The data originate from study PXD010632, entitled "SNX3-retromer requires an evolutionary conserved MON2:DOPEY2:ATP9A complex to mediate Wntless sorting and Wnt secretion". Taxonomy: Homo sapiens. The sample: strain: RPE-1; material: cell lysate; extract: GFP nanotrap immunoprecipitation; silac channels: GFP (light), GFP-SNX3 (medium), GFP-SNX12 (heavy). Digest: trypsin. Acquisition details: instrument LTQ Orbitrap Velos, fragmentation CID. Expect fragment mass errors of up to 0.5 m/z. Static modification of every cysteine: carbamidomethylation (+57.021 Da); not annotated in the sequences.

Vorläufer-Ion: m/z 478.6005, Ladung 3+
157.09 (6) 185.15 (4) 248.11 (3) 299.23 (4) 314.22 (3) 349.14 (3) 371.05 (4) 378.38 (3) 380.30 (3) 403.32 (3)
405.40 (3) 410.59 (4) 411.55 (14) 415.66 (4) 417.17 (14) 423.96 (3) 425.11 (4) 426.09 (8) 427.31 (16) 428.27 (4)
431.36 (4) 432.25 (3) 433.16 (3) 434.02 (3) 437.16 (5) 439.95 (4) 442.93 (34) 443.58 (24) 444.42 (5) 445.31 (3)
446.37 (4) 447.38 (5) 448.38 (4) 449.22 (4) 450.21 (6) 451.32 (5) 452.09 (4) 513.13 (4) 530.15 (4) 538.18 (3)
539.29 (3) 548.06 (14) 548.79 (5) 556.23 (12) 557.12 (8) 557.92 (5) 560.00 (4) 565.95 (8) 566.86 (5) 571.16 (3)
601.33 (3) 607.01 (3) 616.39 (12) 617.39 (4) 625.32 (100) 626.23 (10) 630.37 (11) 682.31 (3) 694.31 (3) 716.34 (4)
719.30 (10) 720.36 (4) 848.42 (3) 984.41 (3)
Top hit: AIK[Label:13C(6)15N(2)]EK[Label:13C(6)15N(2)]EYEIER[Label:13C(6)15N(4)], probability 99%
Modified residues: a heavy SILAC label on K3, a heavy SILAC label on K5 and a heavy SILAC label on R11; Chemical formula: C44[13C]18H102N8[15N]8O21; Explained intensity: 40%; Bonds covered: 6 of 10; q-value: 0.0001; From protein: Desmoplakin (DSP, P15924); Measured neutral mass: 1432.780 Da; Order not fixed by the main ion series: A1-E4, E10-R11
Fragment matches:
157.09 (6) [a2] 185.15 (4) [unknown] 248.11 (3) [unknown] 299.23 (4) [unknown] 314.22 (3) [y2] 349.14 (3) [unknown] 371.05 (4) [unknown] 378.38 (3) [unknown] 380.30 (3) [unknown] 403.32 (3) [unknown]
405.40 (3) [unknown] 410.59 (4) [unknown] 411.55 (14) [unknown] 415.66 (4) [unknown] 417.17 (14) [y9^3+ or b10^3+] 423.96 (3) [unknown] 425.11 (4) [unknown] 426.09 (8) [unknown] 427.31 (16) [y3] 428.27 (4) [y3 M+1]
431.36 (4) [unknown] 432.25 (3) [unknown] 433.16 (3) [unknown] 434.02 (3) [unknown] 437.16 (5) [unknown] 439.95 (4) [unknown] 442.93 (34) [unknown] 443.58 (24) [unknown] 444.42 (5) [unknown] 445.31 (3) [unknown]
446.37 (4) [unknown] 447.38 (5) [unknown] 448.38 (4) [unknown] 449.22 (4) [unknown] 450.21 (6) [b4] 451.32 (5) [unknown] 452.09 (4) [unknown] 513.13 (4) [unknown] 530.15 (4) [unknown] 538.18 (3) [unknown]
539.29 (3) [unknown] 548.06 (14) [unknown] 548.79 (5) [unknown] 556.23 (12) [y4] 557.12 (8) [unknown] 557.92 (5) [unknown] 560.00 (4) [unknown] 565.95 (8) [unknown] 566.86 (5) [unknown] 571.16 (3) [unknown]
601.33 (3) [unknown] 607.01 (3) [unknown] 616.39 (12) [b10-18^2+ or y9-18^2+] 617.39 (4) [unknown] 625.32 (100) [y9^2+ or b10^2+] 626.23 (10) [unknown] 630.37 (11) [unknown] 682.31 (3) [unknown] 694.31 (3) [unknown] 716.34 (4) [unknown]
719.30 (10) [y5] 720.36 (4) [y5 M+1] 848.42 (3) [y6] 984.41 (3) [y7]